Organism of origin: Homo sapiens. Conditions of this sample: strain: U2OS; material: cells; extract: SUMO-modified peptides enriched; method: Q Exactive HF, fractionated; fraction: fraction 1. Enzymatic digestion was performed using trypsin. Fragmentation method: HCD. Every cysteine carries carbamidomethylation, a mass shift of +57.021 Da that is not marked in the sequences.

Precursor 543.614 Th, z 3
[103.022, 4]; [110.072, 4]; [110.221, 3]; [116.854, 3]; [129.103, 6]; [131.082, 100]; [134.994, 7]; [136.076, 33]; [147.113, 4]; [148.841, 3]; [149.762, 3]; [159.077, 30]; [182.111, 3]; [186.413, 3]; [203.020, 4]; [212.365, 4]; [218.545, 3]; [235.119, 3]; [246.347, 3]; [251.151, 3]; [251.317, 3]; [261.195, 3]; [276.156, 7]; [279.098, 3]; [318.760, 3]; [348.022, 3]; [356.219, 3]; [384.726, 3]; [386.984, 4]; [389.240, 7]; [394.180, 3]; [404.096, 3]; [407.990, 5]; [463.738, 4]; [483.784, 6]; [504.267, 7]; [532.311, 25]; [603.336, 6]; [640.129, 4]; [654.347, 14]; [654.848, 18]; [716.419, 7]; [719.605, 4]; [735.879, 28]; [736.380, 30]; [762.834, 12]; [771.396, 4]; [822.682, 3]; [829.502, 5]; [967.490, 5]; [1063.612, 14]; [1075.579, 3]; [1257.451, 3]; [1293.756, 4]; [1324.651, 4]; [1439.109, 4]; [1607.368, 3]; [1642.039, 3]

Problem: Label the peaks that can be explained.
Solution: 147.113 [y1]; 276.156 [y2]; 389.240 [y3]; 504.267 [y4]; 603.336 [y5]; 716.419 [y6]; 829.502 [y7]; 483.784 [y8^2]; 1063.612 [y9]; 532.311 [y9^2]; 654.347 [y11^2]; 735.879 [y12^2]; 771.396 [y13^2]; 159.077 [b2]; 129.103 [y1-H2O]; 131.082 [a2]; 235.119 [internal PH]; 251.151 [internal HL]; 279.098 [internal YD]; 110.072 [imm(H)]; 136.076 [imm(Y)]; 654.848 [y11^2 isotope]; 736.380 [y12^2 isotope]

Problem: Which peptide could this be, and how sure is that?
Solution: SAYDEPHLLVN[Deamidated]IEK
Conf.: confident, 99%

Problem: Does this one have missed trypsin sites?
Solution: No, none.